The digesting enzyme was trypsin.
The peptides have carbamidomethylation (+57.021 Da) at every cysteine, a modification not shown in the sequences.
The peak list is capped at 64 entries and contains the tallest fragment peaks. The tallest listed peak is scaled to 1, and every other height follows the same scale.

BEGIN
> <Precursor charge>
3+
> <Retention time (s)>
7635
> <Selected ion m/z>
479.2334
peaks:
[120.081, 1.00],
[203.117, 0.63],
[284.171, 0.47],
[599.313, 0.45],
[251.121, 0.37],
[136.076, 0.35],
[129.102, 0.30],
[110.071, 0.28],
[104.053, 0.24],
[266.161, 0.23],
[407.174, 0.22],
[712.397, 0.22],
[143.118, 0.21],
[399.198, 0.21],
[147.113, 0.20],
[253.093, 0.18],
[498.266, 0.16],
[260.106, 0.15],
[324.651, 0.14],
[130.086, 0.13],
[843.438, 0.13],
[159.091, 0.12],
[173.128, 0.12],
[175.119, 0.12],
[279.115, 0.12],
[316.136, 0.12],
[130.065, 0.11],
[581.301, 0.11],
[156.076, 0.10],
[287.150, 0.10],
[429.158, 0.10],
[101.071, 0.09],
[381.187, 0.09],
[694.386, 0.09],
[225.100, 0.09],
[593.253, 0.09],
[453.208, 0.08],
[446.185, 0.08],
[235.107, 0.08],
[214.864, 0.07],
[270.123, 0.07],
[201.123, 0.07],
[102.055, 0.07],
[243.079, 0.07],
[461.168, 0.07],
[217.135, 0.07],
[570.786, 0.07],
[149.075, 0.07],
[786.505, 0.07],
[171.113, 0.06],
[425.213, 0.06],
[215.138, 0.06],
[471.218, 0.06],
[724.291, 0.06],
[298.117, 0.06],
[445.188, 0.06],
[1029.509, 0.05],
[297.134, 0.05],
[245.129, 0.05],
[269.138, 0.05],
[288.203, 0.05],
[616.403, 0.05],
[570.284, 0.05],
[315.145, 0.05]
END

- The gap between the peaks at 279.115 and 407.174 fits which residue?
  The gap comes to 128.059. The residue that fits is glutamine (Q), residue mass 128.059.

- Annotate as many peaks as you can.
  147.113 y1; 284.171 y2; 399.198 y3; 498.266 y4; 599.313 y5; 712.397 y6; 843.438 y7; 1029.509 y8; 279.115 b2; 407.174 b3; 593.253 b4; 724.291 b5; 129.102 y1-H2O; 130.086 y1-NH3; 266.161 y2-H2O; 381.187 y3-H2O; 581.301 y5-H2O; 694.386 y6-H2O; 570.284 y9-H2O++; 251.121 a2; 173.128 internal TV-CO; 201.123 internal TV; 215.138 internal LT; 217.135 internal ML-CO; 225.100 internal DH-CO; 245.129 internal ML; 253.093 internal DH; 260.106 internal MQ; 287.150 internal QW-CO; 315.145 internal QW; 446.185 internal MQW; 453.208 internal TVDH; 101.071 imm. Q; 104.053 imm. M; 110.071 imm. H; 120.081 imm. F; 159.091 imm. W; 570.786 y9-H2O++ M+1

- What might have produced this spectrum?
  FMQWMLTVDHK (0.99)

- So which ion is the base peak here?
  The m/z 120.081 peak is imm. F, meaning the immonium ion of phenylalanine.

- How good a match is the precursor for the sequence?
  The error is -0.3 ppm relative to the theoretical m/z of 479.2335.

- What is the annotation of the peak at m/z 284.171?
  m/z 284.171 is due to y2, that is, the last 2 residues (HK), charge 1+.

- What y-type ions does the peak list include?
  y1, y2, y3, y4, y5, y6, y7 and y8.